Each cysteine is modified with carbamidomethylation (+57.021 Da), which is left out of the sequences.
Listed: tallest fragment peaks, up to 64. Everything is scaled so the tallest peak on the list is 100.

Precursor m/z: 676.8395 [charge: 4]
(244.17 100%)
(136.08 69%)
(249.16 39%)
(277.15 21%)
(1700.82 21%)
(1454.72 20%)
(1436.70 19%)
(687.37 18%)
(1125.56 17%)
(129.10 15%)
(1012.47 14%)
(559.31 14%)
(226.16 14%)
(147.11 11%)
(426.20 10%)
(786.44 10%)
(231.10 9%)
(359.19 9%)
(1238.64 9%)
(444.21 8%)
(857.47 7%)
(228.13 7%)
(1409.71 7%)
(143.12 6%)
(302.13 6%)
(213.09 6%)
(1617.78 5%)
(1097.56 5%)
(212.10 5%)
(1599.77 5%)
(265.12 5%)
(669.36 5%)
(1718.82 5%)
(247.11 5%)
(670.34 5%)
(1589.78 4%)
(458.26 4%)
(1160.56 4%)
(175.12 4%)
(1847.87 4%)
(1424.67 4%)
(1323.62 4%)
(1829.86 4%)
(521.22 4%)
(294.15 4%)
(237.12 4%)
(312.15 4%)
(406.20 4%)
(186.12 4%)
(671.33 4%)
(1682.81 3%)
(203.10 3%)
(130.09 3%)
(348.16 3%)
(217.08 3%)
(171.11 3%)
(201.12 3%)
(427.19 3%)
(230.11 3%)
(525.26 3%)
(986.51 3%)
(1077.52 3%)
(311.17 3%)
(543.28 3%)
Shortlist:
#1 LYEDKPHEIIDTYTEAVQTVDPK, probability 99%
Molecular formula: C121H186N28O42
Theoretical neutral mass: 2703.3279 Da
Error: +0.4 ppm
Bond coverage: 17 of 22
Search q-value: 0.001
Residues the ladder does not order: L1-Y2, K5-E8, D11-T12
Identified fragments: 129.10 -> y1-H2O | 130.09 -> y1-NH3 | 136.08 -> imm. Y | 143.12 -> internal-AV-CO | 147.11 -> y1 | 171.11 -> internal-AV | 201.12 -> internal-TV | 203.10 -> internal-TE-CO | 212.10 -> internal-QT-H2O | 213.09 -> internal-DP | 217.08 -> internal-DT | 226.16 -> y2-H2O | 228.13 -> internal-VQ | 230.11 -> internal-QT | 231.10 -> internal-TE | 237.12 -> internal-TY-CO | 244.17 -> y2 | 247.11 -> internal-TY-H2O | 249.16 -> a2 | 265.12 -> internal-TY | 277.15 -> b2 | 302.13 -> internal-TEA | 312.15 -> internal-VDP | 359.19 -> y3 | 406.20 -> b3 | 444.21 -> internal-QTVD | 458.26 -> y4 | 521.22 -> b4 | 559.31 -> y5 | 669.36 -> y6-H2O | 670.34 -> y6-NH3 | 687.37 -> y6 | 786.44 -> y7 | 857.47 -> y8 | 986.51 -> y9 | 1012.47 -> b8 | 1097.56 -> a9 | 1125.56 -> b9 | 1238.64 -> b10 | 1436.70 -> b12-H2O | 1454.72 -> b12 | 1589.78 -> a13 | 1599.77 -> b13-H2O | 1617.78 -> b13 | 1700.82 -> b14-H2O | 1718.82 -> b14 | 1829.86 -> b15-H2O | 1847.87 -> b15

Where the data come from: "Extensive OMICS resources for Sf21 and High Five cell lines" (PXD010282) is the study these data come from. Species in the dataset: Spodoptera frugiperda and Trichoplusia ni. Recorded for this sample: strain: Sf21; material: cells; extract: tryptic peptides, high pH reversed-phase prefractionated; method: MaxQuant Andromeda peak list, HCD FTMS. Enzymatic digestion was performed using trypsin. Multiply charged fragments may be listed at their singly charged m/z, since the data were charge-deconvoluted.